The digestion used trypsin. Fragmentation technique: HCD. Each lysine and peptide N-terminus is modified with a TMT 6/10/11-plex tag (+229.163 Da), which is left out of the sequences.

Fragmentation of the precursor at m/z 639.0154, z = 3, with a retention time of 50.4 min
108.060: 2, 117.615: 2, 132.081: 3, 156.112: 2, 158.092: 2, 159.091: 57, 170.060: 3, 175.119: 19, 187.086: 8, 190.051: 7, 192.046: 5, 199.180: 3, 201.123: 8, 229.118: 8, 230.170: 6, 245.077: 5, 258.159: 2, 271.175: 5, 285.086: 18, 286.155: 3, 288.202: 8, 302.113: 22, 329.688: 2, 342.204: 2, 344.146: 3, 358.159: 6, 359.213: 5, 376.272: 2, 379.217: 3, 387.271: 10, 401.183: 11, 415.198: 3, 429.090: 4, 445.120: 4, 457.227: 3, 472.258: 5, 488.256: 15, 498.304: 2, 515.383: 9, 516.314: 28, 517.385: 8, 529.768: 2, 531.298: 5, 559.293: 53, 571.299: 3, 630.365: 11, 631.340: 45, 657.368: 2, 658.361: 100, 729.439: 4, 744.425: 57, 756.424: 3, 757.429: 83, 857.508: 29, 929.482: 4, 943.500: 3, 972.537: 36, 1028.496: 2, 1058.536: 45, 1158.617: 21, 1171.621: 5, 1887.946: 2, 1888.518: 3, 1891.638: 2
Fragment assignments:
m/z 658.361: b4
m/z 757.429: b5
m/z 159.091: imm W
m/z 744.425: y6
m/z 559.293: b3
m/z 631.340: y5
m/z 1058.536: b7
m/z 972.537: y8
m/z 857.508: y7
m/z 516.314: y4
m/z 302.113: WD internal
m/z 1158.617: y9
m/z 175.119: y1
m/z 488.256: b2
m/z 401.183: VWD internal
m/z 630.365: a4
m/z 387.271: y3
m/z 288.202: y2
m/z 229.118: DI internal
m/z 201.123: DI-CO internal
m/z 230.170: tag ion
m/z 358.159: LDE internal
m/z 271.175: y2-NH3
m/z 1171.621: b8
m/z 531.298: a3
m/z 245.077: DE internal
m/z 359.213: b1
m/z 729.439: a5
m/z 943.500: b6
m/z 286.155: VW internal
m/z 344.146: DEV internal
m/z 415.198: WDI internal
m/z 571.299: y9-NH3++
m/z 457.227: DILD internal
m/z 158.092: y1-NH3
m/z 498.304: y4-H2O
m/z 258.159: VW-CO internal
m/z 342.204: DIL internal
Suggested sequence: EEAVVWDILDEVIR (prob. 0.90)
Modifications: only the fixed ones
Molecular formula: C84[13C]4H140N19[15N]O27
Error: -3.0 ppm
Matched intensity: 87%
Cleavages seen: 13 of 13
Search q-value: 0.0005
Order not shown by the fragments: none